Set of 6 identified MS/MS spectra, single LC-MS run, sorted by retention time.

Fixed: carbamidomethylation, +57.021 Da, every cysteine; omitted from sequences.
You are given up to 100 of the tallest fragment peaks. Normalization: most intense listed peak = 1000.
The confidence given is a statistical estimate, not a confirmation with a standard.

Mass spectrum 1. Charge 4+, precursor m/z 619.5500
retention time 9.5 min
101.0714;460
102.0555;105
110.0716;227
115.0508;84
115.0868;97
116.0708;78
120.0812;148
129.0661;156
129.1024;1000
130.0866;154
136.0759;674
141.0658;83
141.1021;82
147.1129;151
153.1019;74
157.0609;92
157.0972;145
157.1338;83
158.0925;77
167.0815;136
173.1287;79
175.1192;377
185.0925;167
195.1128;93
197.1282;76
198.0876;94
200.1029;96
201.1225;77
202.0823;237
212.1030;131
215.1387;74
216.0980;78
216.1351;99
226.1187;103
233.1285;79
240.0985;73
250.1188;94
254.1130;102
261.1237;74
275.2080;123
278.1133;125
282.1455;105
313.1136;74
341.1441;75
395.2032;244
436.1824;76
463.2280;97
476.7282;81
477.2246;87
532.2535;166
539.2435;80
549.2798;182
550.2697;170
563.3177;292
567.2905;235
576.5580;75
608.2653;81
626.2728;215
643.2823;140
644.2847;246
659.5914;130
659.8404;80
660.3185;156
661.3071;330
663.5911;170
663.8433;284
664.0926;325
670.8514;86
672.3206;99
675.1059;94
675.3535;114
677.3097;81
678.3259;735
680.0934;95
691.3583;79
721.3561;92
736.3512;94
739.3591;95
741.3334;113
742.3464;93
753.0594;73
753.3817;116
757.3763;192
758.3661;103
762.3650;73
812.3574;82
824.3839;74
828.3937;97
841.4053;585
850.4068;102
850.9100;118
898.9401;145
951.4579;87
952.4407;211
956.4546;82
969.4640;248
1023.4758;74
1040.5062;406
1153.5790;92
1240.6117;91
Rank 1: KNYGSQPPSSSTSLAQYDSNSKK as its M+1 isotope
Estimated confidence: 90%
Explained intensity: 48% | Cleavages seen: 14 of 22 | Protein match: Cytoplasmic tyrosine-protein kinase BMX (BMX, P51813)
Ion assignments:
m/z 101.0714: Imm-Q
m/z 129.1024: y1-H2O
m/z 130.0866: y1-NH3
m/z 136.0759: Imm-Y
m/z 147.1129: y1
m/z 226.1187: b2-NH3
m/z 275.2080: y2
m/z 282.1455: int(PPS)
m/z 436.1824: int(YGSQ)
m/z 463.2280: b4
m/z 476.7282: y8-NH3++
m/z 532.2535: b5-H2O
m/z 550.2697: b5
m/z 563.3177: y5
m/z 660.3185: b6-H2O
m/z 661.3071: b13++
m/z 678.3259: b6
m/z 757.3763: b7-H2O
m/z 758.3661: y14++
m/z 824.3839: y7-NH3
m/z 841.4053: y7
m/z 850.4068: y16++
m/z 850.9100: y16++ M+1
m/z 898.9401: b17++
m/z 951.4579: y8-H2O
m/z 952.4407: y8-NH3
m/z 956.4546: b18++
m/z 969.4640: y8
m/z 1023.4758: y9-NH3
m/z 1040.5062: y9
m/z 1153.5790: y10
m/z 1240.6117: y11

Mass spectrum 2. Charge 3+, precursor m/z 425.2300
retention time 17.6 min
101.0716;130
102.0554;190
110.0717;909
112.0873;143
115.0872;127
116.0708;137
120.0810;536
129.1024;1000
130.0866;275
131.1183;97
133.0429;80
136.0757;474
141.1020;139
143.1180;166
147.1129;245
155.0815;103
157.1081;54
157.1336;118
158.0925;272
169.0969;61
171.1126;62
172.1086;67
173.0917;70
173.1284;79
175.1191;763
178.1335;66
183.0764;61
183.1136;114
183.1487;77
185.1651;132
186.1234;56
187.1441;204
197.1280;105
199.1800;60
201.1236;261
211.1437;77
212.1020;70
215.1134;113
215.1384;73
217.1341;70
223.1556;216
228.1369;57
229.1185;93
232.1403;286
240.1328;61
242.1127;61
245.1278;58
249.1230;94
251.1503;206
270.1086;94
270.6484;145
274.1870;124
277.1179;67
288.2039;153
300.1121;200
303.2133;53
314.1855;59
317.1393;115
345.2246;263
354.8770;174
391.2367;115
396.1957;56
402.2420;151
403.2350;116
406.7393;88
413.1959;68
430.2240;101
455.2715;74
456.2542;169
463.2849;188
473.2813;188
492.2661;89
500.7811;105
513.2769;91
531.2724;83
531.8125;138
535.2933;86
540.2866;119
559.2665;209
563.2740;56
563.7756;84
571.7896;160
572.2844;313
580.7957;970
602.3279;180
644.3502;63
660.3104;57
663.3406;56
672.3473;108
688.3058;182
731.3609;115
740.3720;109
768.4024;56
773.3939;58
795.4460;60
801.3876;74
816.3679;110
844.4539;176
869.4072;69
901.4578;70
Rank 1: ICRLEEQLGR
Estimated confidence: 99%
Explained intensity: 35% | Cleavages seen: 9 of 9 | Protein match: Coronin-1B (CORO1B, Q9BR76)
Ion assignments:
m/z 101.0716: Imm-Q
m/z 102.0554: Imm-E
m/z 112.0873: Imm-R-NH3
m/z 133.0429: Imm-C(cam)
m/z 157.1081: y1-H2O
m/z 158.0925: y1-NH3
m/z 175.1191: y1
m/z 215.1134: y2-NH3
m/z 232.1403: y2
m/z 345.2246: y3
m/z 413.1959: b3-NH3
m/z 430.2240: b3
m/z 455.2715: y4-H2O
m/z 456.2542: y4-NH3
m/z 473.2813: y4
m/z 492.2661: y8-NH3++
m/z 500.7811: y8++
m/z 559.2665: int(CRLE)
m/z 571.7896: y9-H2O++
m/z 572.2844: y9-NH3++
m/z 580.7957: y9++
m/z 602.3279: y5
m/z 644.3502: a5
m/z 672.3473: b5
m/z 731.3609: y6
m/z 773.3939: a6
m/z 801.3876: b6
m/z 844.4539: y7

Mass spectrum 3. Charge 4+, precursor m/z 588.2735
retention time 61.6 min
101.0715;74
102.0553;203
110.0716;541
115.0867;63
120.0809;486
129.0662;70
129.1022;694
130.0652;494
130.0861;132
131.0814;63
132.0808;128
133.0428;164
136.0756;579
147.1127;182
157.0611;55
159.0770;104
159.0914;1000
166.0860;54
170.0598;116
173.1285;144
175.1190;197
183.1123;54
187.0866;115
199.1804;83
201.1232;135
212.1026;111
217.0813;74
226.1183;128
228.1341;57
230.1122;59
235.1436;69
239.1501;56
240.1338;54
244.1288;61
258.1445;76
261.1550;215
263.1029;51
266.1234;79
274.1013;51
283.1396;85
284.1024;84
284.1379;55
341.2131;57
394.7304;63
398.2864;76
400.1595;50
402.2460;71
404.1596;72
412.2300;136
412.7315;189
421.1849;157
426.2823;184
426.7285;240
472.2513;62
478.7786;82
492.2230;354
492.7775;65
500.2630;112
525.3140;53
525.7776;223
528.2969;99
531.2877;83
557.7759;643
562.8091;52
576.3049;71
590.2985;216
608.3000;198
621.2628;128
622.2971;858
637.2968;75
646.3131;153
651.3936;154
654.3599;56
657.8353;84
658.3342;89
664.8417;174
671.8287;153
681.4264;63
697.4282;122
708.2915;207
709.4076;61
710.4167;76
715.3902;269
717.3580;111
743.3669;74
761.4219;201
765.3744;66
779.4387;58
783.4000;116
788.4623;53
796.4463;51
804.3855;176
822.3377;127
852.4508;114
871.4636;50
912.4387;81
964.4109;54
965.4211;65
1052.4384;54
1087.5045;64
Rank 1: RVLM[+15.9949]AQHFDEVWNSEACNK
Estimated confidence: 99%
Explained intensity: 51% | Cleavages seen: 13 of 18 | Protein match: ATP-dependent DNA helicase Q1 (RECQL, P46063)
Ion assignments:
m/z 101.0715: Imm-Q
m/z 102.0553: Imm-E
m/z 110.0716: Imm-H
m/z 120.0809: b2-NH3++
m/z 129.1022: y1-H2O
m/z 130.0861: y1-NH3
m/z 131.0814: y2++
m/z 133.0428: Imm-C(cam)
m/z 147.1127: y1
m/z 159.0914: Imm-W
m/z 217.0813: int(SE)
m/z 239.1501: b2-NH3
m/z 244.1288: y2-NH3
m/z 261.1550: y2
m/z 263.1029: int(FD)
m/z 266.1234: int(QH)
m/z 400.1595: int(HFD)
m/z 404.1596: y3-NH3
m/z 421.1849: y3
m/z 426.7285: b7++
m/z 492.2230: y4
m/z 500.2630: b8++
m/z 557.7759: b9++
m/z 621.2628: y5
m/z 622.2971: b10++
m/z 651.3936: b6-CH4SO
m/z 671.8287: b11++
m/z 708.2915: y6
m/z 715.3902: b6
m/z 822.3377: y7
m/z 852.4508: b7

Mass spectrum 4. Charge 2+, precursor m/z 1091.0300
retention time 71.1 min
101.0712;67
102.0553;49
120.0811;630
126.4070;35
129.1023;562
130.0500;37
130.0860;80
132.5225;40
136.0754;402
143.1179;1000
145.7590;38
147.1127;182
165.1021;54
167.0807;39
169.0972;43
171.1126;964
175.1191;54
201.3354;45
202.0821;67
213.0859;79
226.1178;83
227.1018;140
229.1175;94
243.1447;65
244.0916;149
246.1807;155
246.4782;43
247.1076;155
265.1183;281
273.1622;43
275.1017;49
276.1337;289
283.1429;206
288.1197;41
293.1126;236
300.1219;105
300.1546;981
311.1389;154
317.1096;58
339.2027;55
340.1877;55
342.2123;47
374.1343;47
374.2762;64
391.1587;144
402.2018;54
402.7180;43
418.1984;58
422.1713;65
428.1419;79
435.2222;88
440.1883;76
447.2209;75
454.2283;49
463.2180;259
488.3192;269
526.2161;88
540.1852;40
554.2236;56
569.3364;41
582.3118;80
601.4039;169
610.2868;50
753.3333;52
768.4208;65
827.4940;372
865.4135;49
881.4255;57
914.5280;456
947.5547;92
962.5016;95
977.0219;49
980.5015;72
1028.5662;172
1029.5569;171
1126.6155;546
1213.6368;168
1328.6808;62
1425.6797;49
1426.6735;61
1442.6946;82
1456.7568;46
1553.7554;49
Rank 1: AVEYFQDNSPDSPELNKVK as its M+1 isotope
Estimated confidence: 85%
Explained intensity: 80% | Cleavages seen: 14 of 18 | Protein match: Exocyst complex component 7 (EXOC7, Q9UPT5)
Ion assignments:
m/z 101.0712: Imm-Q
m/z 102.0553: Imm-E
m/z 120.0811: Imm-F
m/z 129.1023: y1-H2O
m/z 130.0860: y1-NH3
m/z 136.0754: Imm-Y
m/z 143.1179: a2
m/z 147.1127: y1
m/z 171.1126: b2
m/z 202.0821: int(NS)
m/z 213.0859: int(PD)
m/z 227.1018: int(PE)
m/z 229.1175: int(VE)
m/z 243.1447: int(NK)
m/z 244.0916: int(QD)
m/z 246.1807: y2
m/z 265.1183: int(EY-CO)
m/z 275.1017: int(EY-H2O)
m/z 276.1337: int(FQ)
m/z 283.1429: int(YF-CO)
m/z 293.1126: int(EY)
m/z 300.1546: b3
m/z 311.1389: int(YF)
m/z 317.1096: int(DNS)
m/z 340.1877: int(PEL)
m/z 342.2123: int(NKV)
m/z 374.2762: y3
m/z 391.1587: int(FQD)
m/z 435.2222: a4
m/z 454.2283: int(PELN)
m/z 463.2180: b4
m/z 488.3192: y4
m/z 526.2161: int(PDSPE)
m/z 554.2236: int(YFQD)
m/z 601.4039: y5
m/z 610.2868: b5
m/z 827.4940: y7
m/z 914.5280: y8
m/z 1029.5569: y9
m/z 1126.6155: y10
m/z 1213.6368: y11
m/z 1425.6797: y13-NH3
m/z 1426.6735: y13-NH3 M+1
m/z 1553.7554: y14-NH3

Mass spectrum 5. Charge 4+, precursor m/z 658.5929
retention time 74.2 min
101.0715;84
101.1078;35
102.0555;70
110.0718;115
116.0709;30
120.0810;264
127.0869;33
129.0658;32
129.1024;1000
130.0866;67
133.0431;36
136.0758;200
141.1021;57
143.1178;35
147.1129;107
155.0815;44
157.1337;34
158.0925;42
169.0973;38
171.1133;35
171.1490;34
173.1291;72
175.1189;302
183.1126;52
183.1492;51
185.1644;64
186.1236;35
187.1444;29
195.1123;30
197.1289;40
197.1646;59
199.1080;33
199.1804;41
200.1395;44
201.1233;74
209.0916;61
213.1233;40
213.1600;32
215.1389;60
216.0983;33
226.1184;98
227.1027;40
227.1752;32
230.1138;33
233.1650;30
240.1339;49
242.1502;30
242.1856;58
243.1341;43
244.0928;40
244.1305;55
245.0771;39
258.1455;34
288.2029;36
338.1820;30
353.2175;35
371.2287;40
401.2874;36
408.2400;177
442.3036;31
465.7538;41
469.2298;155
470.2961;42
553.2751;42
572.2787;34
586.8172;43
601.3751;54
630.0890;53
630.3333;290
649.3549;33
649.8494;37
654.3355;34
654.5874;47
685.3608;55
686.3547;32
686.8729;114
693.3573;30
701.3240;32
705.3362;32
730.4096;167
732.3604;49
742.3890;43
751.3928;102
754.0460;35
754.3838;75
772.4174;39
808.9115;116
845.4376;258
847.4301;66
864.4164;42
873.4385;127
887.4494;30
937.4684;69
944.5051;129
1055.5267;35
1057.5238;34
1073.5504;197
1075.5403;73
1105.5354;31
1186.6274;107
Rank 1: DKKKEEKEDEISLEDLIERER
Estimated confidence: 98%
Explained intensity: 29% | Cleavages seen: 12 of 20 | Protein match: Zinc finger CCCH domain-containing protein 15 (ZC3H15, Q8WU90)
Ion assignments:
m/z 101.1078: Imm-K
m/z 102.0555: Imm-E
m/z 158.0925: y1-NH3
m/z 175.1189: y1
m/z 226.1184: b2-H2O
m/z 227.1027: b2-NH3
m/z 242.1502: b4-NH3++
m/z 244.1305: b2
m/z 408.2400: y6++
m/z 465.7538: y7++
m/z 572.2787: y4-NH3
m/z 586.8172: y9++
m/z 630.3333: y10++
m/z 654.3355: parent-NH3++++
m/z 654.5874: parent-NH3++++ M+1
m/z 685.3608: y5-NH3
m/z 686.8729: y11++
m/z 742.3890: y12-H2O++
m/z 751.3928: y12++
m/z 754.0460: y18+++
m/z 754.3838: y18+++ M+1
m/z 808.9115: y13++
m/z 864.4164: y14-H2O++
m/z 873.4385: y14++
m/z 937.4684: y15++
m/z 1057.5238: y17-H2O++

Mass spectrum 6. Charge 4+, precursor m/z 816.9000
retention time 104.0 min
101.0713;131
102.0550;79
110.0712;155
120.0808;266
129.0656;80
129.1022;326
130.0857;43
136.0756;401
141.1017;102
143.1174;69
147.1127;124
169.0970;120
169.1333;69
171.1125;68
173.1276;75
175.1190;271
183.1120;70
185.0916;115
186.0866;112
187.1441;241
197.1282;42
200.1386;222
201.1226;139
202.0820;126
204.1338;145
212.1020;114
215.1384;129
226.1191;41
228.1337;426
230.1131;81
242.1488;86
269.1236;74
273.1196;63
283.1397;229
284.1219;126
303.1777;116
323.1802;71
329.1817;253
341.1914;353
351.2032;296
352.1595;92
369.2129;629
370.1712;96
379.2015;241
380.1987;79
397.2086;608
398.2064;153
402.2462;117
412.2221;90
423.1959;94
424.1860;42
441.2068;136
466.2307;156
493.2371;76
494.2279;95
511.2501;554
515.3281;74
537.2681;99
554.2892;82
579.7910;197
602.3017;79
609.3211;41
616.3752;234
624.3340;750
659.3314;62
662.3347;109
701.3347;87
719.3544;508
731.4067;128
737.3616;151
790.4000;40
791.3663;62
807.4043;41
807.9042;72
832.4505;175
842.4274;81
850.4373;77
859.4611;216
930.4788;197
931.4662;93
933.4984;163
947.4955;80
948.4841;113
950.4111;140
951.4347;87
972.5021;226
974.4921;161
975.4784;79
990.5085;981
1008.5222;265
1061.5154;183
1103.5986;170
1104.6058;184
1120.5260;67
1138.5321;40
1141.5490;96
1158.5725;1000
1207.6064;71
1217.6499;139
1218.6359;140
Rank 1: ISNSATYSGSVAPANSALGQTQPSDQDTLVQR as its M+1 isotope
Estimated confidence: 85%
Explained intensity: 28% | Cleavages seen: 12 of 31 | Protein match: PDZ and LIM domain protein 5 (PDLIM5, Q96HC4)
Ion assignments:
m/z 101.0713: Imm-Q
m/z 136.0756: Imm-Y
m/z 173.1276: a2
m/z 175.1190: y1
m/z 183.1120: b2-H2O
m/z 201.1226: b2
m/z 242.1488: int(ALG)
m/z 273.1196: int(NSA)
m/z 283.1397: int(PAN)
m/z 303.1777: y2
m/z 329.1817: int(SALG)
m/z 370.1712: int(PANS)
m/z 402.2462: y3
m/z 441.2068: int(PANSA)
m/z 515.3281: y4
m/z 554.2892: int(PANSAL)
m/z 579.7910: y10++
m/z 616.3752: y5
m/z 731.4067: y6
m/z 842.4274: y7-NH3
m/z 859.4611: y7
m/z 950.4111: b10-H2O
m/z 974.4921: y8
m/z 1061.5154: y9
m/z 1120.5260: b12-H2O
m/z 1138.5321: b12
m/z 1141.5490: y10-NH3
m/z 1158.5725: y10

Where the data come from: Organism: Homo sapiens. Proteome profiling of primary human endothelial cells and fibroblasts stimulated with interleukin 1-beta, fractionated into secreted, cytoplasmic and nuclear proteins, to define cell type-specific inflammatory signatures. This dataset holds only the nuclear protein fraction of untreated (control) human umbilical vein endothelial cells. The sample: strain: primary human umbilical vein endothelial cells (HUVEC); material: cells; extract: nuclear protein fraction; treatment: untreated control; method: Q Exactive, data-dependent label-free. The digesting enzyme was trypsin. The spectra were recorded with HCD fragmentation.